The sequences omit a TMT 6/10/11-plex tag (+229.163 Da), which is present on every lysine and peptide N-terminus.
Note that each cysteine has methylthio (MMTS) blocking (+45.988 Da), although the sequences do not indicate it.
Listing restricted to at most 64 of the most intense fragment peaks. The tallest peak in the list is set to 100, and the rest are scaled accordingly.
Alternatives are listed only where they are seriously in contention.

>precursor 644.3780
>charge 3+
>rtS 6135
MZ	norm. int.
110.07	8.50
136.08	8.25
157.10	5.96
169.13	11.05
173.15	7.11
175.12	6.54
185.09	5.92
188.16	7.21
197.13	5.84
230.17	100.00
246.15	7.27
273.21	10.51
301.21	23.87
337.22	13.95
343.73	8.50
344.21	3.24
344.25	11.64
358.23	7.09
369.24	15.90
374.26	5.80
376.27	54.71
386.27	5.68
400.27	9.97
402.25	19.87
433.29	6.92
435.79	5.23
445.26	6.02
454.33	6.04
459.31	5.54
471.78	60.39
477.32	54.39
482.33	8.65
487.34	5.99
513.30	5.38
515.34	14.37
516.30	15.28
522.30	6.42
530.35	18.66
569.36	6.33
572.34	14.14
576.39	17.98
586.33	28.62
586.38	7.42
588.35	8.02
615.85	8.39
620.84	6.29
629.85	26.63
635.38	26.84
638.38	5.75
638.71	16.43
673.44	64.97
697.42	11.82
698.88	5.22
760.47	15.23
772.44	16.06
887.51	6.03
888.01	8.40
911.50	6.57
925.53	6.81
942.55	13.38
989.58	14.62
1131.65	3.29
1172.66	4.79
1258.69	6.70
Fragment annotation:
ion	m/z
SP-CO internal	157.10
PV-CO internal	169.13
SP internal	185.09
PV internal	197.13
intact tag	230.17
y4++	337.22
y1	376.27
b1	386.27
y2-H2O	459.31
b6++	471.78
y2	477.32
b2-NH3	482.33
b7-H2O++	513.30
b7++	522.30
b3-NH3	569.36
y3	576.39
b8++	586.33
b3	586.38
b9-H2O++	620.84
b9++	629.85
prec-H2O+++	638.38
prec-NH3+++	638.71
y4	673.44
b4-NH3	697.42
y5	760.47
b6-NH3	925.53
b6	942.55
y7	989.58
b9	1258.69
Sequence: RISQLDTQSPVTK 99%
Modifications: only the fixed ones
Chemical formula: C78[13C]8H149N21[15N]2O26
Theoretical neutral mass: 1930.1253 Da
Matched intensity: 63%
Backbone bonds with an ion: 9 of 12
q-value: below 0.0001
Precursor neutral mass: 1930.112 Da
Order taken from the database: I2-S3, Q4-D6
Apparently also in the isolation window: ATLPSPDK, charge 2, m/z 643.89; its peaks: b2 402.25, b3 515.34, y3 588.35, y5 772.44, b7 911.50

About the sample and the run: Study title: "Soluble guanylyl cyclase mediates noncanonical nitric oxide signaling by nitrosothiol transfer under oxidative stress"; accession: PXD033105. The study covers Mus musculus and Rattus norvegicus. Digested with trypsin. The measurements were made on Q Exactive HF.